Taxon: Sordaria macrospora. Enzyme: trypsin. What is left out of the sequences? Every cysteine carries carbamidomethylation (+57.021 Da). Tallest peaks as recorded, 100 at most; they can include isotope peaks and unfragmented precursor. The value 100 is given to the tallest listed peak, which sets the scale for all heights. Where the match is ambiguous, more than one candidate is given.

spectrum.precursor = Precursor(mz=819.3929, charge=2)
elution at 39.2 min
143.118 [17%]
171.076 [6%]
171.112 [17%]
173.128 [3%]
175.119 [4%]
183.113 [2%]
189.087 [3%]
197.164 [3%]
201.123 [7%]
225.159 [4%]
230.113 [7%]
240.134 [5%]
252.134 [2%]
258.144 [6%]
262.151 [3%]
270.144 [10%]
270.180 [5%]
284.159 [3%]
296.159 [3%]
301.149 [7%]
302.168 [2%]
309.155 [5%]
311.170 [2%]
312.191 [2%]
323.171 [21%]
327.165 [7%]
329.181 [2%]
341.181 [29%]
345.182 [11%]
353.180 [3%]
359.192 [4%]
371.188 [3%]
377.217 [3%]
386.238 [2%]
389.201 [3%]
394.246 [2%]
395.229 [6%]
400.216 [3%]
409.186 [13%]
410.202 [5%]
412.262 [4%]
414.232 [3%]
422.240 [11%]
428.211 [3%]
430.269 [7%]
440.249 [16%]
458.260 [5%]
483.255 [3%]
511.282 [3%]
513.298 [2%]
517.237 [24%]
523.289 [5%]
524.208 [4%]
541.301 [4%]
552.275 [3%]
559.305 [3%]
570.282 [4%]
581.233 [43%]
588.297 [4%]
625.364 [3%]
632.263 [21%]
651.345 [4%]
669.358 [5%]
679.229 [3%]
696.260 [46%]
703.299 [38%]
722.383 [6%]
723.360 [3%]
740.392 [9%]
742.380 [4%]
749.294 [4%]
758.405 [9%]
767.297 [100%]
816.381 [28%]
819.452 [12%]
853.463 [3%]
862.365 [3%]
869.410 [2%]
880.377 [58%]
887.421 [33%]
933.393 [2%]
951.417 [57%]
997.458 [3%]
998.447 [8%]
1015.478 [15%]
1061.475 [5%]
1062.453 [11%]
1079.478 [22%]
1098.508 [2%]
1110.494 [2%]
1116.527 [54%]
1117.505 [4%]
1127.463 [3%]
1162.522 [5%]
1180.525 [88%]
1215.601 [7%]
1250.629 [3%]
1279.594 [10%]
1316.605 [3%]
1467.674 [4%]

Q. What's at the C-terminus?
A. R = arginine.

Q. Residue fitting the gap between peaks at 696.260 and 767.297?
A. Observed difference: 71.037. Matching residue: alanine (A). Residue mass: 71.037.

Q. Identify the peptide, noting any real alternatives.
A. GISTVTQAIAN[+0.9840]GDM[+15.9949]SR, secure, 99%

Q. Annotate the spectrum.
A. a(2) (143.118); internal ST-H2O (171.076); b(2) (171.112); internal IS-CO (173.128); y(1) (175.119); internal IS-H2O (183.113); internal ST (189.087); internal IS (201.123); internal TQ (230.113); b(3)-H2O (240.134); b(3) (258.144); y(2) (262.151); internal IST-H2O (284.159); internal TQA (301.149); internal IST (302.168); internal VTQ-H2O (311.170); internal VTQ (329.181); b(4)-H2O (341.181); b(4) (359.192); internal STVT (389.201); internal VTQA (400.216); y(3) (409.186); internal TQAI (414.232); b(5)-H2O (440.249); b(5) (458.260); y(5)-CH4SO (517.237); y(4) (524.208); b(6)-H2O (541.301); b(6) (559.305); y(5) (581.233); y(6)-CH4SO (632.263); b(7)-H2O (669.358); y(6)-NH3 (679.229); y(6) (696.260); y(7)-CH4SO (703.299); b(8)-H2O (740.392); y(7)-H2O (749.294); b(8) (758.405); y(7) (767.297); y(8)-CH4SO (816.381); y(8)-H2O (862.365); y(8) (880.377); y(9)-CH4SO (887.421); y(9) (951.417); y(10)-CH4SO (1015.478); y(10)-H2O (1061.475); y(10)-NH3 (1062.453); y(10) (1079.478); y(11)-CH4SO (1116.527); y(11)-H2O (1162.522); y(11) (1180.525); y(12)-CH4SO (1215.601); y(12) (1279.594); y(14) (1467.674)

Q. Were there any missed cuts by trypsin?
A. None were missed.

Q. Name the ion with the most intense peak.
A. m/z 767.297 = y(7); the last 7 residues (ANGDMSR), charge 1+.

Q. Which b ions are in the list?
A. b2, b3, b4, b5, b6 and b8.